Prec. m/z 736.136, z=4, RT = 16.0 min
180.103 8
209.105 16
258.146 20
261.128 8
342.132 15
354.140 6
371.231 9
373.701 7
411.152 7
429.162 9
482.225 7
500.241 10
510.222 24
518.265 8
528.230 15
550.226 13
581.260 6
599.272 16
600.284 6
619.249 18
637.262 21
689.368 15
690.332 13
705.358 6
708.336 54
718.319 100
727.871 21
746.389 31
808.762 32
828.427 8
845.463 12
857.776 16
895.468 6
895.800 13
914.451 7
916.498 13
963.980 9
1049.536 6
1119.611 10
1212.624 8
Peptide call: SGIIM(ox)PDTAKEKPQEGEVVAVGPGKMEK
Probability correct: 90%
Modified residues: oxidation on M5; Bonds covered: 9 of 27; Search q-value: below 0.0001; Protein's organism: Acididesulfobacillus acetoxydans; Residues whose order the peaks leave open: S1-I3, P6-E17, P23-K28
Fragment matches: b3+ at 258.146, b4+ at 371.231, y7++ at 373.701, b5+ at 518.265, y6+ at 689.368, y7+ at 746.389, y23+++ at 808.762, y8-NH3+ at 828.427, y8+ at 845.463, y24+++ at 857.776, y25+++ at 895.468, y25+++ isotope at 895.800, b17++ at 914.451, y9+ at 916.498, b18++ at 963.980, y23++ at 1212.624

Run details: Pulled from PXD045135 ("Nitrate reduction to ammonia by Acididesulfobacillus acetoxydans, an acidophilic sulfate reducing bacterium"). organism=Acididesulfobacillus acetoxydans. Recorded for this sample: strain: DSM 29876; material: cells; medium: anoxic basal medium with glycerol and yeast extract; time: mid-exponential phase; treatment: nitrate as electron acceptor (20 mM nitrate). Protein digestion was performed with trypsin. Precursors were fragmented using HCD; instrument: Orbitrap Exploris 480.